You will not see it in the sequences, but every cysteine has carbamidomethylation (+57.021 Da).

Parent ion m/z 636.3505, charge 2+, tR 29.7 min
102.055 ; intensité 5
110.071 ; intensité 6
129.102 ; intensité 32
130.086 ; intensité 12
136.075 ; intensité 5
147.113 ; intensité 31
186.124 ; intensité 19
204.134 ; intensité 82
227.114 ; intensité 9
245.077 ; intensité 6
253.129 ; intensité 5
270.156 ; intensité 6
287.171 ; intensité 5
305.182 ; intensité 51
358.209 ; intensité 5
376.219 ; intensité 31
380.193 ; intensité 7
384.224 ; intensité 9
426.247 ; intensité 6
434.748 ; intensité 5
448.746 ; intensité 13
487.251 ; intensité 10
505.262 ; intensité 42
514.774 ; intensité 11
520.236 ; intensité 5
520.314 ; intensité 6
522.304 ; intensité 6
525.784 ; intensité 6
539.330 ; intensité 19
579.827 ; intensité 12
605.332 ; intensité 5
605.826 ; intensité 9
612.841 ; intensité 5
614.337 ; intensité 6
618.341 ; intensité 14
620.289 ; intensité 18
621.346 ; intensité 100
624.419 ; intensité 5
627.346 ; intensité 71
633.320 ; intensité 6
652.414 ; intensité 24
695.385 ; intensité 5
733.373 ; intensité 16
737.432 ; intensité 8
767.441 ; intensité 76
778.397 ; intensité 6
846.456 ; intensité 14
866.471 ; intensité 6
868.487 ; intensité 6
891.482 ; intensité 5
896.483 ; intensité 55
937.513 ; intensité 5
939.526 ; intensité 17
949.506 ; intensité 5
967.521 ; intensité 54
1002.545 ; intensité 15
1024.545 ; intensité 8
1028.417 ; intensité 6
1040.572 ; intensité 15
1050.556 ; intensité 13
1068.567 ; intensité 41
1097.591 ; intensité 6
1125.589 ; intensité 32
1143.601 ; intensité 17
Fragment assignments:
147.113  y1
204.134  y2
305.182  y3
376.219  y4
505.262  y5
620.289  y6
733.373  y7
846.456  y8
1002.545  y10
579.827  y11++
270.156  b2
426.247  b4
539.330  b5
652.414  b6
767.441  b7
384.224  b7++
896.483  b8
448.746  b8++
967.521  b9
1068.567  b10
1125.589  b11
129.102  y1-H2O
130.086  y1-NH3
186.124  y2-H2O
287.171  y3-H2O
358.209  y4-H2O
487.251  y5-H2O
253.129  b2-NH3
522.304  b5-NH3
949.506  b9-H2O
1050.556  b10-H2O
525.784  b10-H2O++
624.419  a6
868.487  a8
939.526  a9
1040.572  a10
1097.591  a11
627.346  parent-H2O++
245.077  int. DE
102.055  imm E
Likeliest peptide: [Delta:H(2)C(2)]-SRGVIIDEATGK
Match confidence: 80%
Observed mass: 1270.686 Da

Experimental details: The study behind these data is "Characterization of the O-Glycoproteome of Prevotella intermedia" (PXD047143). Sampled organism(s): Prevotella intermedia ATCC 25611 = DSM 20706. Sample details: strain: ATCC 25611. Protease: trypsin. Instrument used: Orbitrap Fusion Lumos.